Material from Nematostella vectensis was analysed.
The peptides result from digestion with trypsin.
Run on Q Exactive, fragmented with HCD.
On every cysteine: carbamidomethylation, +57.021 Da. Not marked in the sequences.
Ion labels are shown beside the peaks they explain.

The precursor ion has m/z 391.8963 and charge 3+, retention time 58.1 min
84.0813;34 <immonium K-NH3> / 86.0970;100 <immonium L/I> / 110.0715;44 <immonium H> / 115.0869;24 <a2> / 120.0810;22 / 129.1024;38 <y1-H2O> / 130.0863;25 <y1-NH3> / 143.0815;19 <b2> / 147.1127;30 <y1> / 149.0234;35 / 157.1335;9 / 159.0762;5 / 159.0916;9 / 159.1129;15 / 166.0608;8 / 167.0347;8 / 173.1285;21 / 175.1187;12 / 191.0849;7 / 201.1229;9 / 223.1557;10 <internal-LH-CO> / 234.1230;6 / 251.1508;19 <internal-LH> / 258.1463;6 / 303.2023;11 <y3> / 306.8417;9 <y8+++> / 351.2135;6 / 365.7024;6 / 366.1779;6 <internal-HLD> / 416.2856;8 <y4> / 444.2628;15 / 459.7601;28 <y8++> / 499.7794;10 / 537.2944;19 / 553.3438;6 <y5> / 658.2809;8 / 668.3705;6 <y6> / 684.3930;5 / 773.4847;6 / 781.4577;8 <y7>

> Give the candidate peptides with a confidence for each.
AALHLDHLGVK
Confidence: high